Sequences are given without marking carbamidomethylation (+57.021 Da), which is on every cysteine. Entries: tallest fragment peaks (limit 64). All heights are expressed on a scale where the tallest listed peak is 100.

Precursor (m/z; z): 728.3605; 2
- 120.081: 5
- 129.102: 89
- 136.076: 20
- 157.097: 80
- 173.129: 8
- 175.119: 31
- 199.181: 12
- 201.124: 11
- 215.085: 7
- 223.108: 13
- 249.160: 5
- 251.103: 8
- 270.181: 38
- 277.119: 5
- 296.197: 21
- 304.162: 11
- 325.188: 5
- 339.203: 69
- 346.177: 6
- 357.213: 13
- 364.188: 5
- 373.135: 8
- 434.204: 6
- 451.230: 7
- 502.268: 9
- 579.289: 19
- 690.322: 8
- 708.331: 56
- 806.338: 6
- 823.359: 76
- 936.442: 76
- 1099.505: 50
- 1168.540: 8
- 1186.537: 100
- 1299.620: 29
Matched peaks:
m/z 175.12: y1 +R
m/z 304.16: y2 +E
m/z 451.23: y3 +F
m/z 579.29: y4 +Q
m/z 708.33: y5 +E
m/z 823.36: y6 +D
m/z 936.44: y7 +I
m/z 1099.51: y8 +Y
m/z 1186.54: y9 +S
m/z 1299.62: y10 +I
m/z 157.10: b1 +(+43.01)-I
m/z 270.18: b2 +I
m/z 357.21: b3 +S
m/z 434.20: y3-NH3
m/z 690.32: y5-H2O
m/z 806.34: y6-NH3
m/z 339.20: b3-H2O
m/z 502.27: b4-H2O
m/z 129.10: a1
m/z 173.13: IS-CO internal
m/z 201.12: IS internal
m/z 223.11: SY-CO internal
m/z 251.10: SY internal
m/z 277.12: FE internal
m/z 346.18: ISY-H2O internal
m/z 364.19: ISY internal
m/z 373.14: DEQ internal
m/z 120.08: immonium F
m/z 136.08: immonium Y
Possible peptides:
  (+43.01)-IISYIDEQFER (secure)
Modified residues: carbamylation on the N-terminus
Molecular formula: C65H98N16O22
Monoisotopic mass: 1454.7042 Da
Precursor mass error: +1.6 ppm
Bonds covered: 10 of 10
Species: Homo sapiens
Precursor neutral mass: 1454.706 Da

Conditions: The sample was taken from Homo sapiens. Conditions of this sample: clinical group: histologically normal; time: adult; material: monocytes; extract: basic reversed-phase peptide fractionation; method: basic reversed-phase fractionation, LTQ Orbitrap Elite; fraction: 12. Precursors were fragmented using HCD.